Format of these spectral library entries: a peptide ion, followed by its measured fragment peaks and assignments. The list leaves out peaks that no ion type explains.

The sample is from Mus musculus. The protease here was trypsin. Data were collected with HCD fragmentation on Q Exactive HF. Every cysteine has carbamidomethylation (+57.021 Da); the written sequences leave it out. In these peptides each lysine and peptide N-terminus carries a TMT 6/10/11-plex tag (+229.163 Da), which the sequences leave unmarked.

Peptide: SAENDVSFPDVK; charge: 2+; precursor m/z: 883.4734
> (120.081,12) <imm(F)>
> (213.087,11) <PD internal>
> (230.170,100) <intact tag>
> (289.207,17) <a1>
> (317.202,14) <b1>
> (360.155,4) <FPD internal>
> (360.245,6) <a2>
> (376.275,41) <y1>
> (475.344,40) <y2>
> (489.286,4) <a3>
> (517.282,18) <b3>
> (631.327,4) <b4>
> (687.424,24) <y4>
> (746.353,41) <b5>
> (921.525,4) <y6>
> (932.455,11) <b7>
> (1079.522,5) <b8>
Match confidence: almost certain

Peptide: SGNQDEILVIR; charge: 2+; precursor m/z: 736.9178
> (158.092,18) <y1-NH3>
> (175.119,88) <y1>
> (185.165,14) <LV-CO internal>
> (213.160,7) <LV internal>
> (230.170,100) <intact tag>
> (271.176,33) <y2-NH3>
> (288.203,13) <y2>
> (289.207,19) <a1>
> (317.202,14) <b1>
> (356.218,7) <EIL internal>
> (374.224,6) <b2>
> (488.267,6) <b3>
> (500.357,6) <y4>
> (613.440,21) <y5>
> (616.325,15) <b4>
> (731.353,55) <b5>
> (742.483,52) <y6>
> (832.401,13) <a6>
> (860.395,85) <b6>
> (945.485,6) <a7>
> (973.479,39) <b7>
> (1086.563,35) <b8>
> (1156.633,8) <y10>
Match confidence: almost certain